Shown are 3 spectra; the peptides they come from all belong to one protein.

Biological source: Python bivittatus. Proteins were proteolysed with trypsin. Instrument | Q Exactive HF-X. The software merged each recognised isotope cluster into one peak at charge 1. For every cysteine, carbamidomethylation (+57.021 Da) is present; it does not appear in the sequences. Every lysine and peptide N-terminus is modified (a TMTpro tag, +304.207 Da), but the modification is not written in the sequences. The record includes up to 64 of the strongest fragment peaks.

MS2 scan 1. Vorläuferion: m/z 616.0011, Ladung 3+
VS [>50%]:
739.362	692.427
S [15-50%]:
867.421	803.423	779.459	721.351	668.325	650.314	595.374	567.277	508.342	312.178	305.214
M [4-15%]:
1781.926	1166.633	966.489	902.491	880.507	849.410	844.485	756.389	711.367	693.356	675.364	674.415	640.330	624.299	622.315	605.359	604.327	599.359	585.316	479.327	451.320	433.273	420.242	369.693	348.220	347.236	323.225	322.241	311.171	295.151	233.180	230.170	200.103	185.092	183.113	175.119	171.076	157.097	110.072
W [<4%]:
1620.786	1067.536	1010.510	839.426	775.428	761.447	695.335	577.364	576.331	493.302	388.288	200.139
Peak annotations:
mz,ion
157.097,SP-CO internal
185.092,SP internal
200.103,AQ internal
305.214,cleaved tag
420.242,b1
451.320,y1
508.342,y2
567.277,b2
577.364,y3-H2O
595.374,y3
604.327,b3-CH4SO
640.330,a3
650.314,b3-H2O
668.325,b3
674.415,y4-H2O
675.364,b4-CH4SO
692.427,y4
711.367,a4
721.351,b4-H2O
739.362,b4
761.447,y5-H2O
779.459,y5
803.423,b5-CH4SO
839.426,a5
849.410,b5-H2O
867.421,b5
880.507,y6
902.491,b6-CH4SO
966.489,b6
1067.536,b7
Possible sequences:
1. DM(+15.99)TAQVTSPSGK (near certain, 99%)

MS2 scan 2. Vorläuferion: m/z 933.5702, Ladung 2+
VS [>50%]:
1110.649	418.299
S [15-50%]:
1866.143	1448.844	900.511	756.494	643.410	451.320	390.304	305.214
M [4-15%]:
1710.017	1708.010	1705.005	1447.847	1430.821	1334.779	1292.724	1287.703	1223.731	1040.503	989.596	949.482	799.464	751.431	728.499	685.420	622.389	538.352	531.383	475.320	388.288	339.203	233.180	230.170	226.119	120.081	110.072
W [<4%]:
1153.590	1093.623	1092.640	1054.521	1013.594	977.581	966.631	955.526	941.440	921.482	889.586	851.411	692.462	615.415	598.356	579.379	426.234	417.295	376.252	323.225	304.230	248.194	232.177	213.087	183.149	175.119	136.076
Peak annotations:
mz,ion
120.081,immonium F
226.119,PQ internal
305.214,cleaved tag
339.203,PQL internal
390.304,a1
418.299,b1
426.234,PITN internal
451.320,y1
538.352,y2
615.415,a3
643.410,b3
685.420,y3
728.499,a4
756.494,b4
799.464,y4
900.511,y5
966.631,b6
1013.594,y6
1092.640,y7-H2O
1093.623,y7-NH3
1110.649,y7
1223.731,y8
1430.821,y10-H2O
1448.844,y10
1866.143,parent
Possible sequences:
1. LPQLPITNFSK (near certain, 99%)

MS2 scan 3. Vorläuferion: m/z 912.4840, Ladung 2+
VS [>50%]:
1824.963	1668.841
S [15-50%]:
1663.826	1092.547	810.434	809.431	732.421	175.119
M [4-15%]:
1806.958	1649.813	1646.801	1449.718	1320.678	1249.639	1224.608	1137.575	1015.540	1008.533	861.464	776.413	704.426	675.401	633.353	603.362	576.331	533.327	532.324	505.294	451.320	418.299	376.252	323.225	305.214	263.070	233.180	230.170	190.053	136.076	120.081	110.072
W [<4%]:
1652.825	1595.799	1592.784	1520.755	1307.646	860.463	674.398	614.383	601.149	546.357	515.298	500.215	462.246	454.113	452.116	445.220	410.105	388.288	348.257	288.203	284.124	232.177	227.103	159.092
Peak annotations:
mz,ion
120.081,immonium F
159.092,immonium W
175.119,y1
284.124,PAD internal
305.214,cleaved tag
348.257,a1
376.252,b1
445.220,y3-NH3
462.246,y3
505.294,b2
576.331,b3
633.353,b4
704.426,a5
732.421,b5
809.431,y6
1015.540,b8
1092.547,y9
1249.639,b10
Possible sequences:
1. AEAGVPADFSIWTR (near certain, 99%)

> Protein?
Filamin-A isoform X1 (FLNA, A0A9F2N943).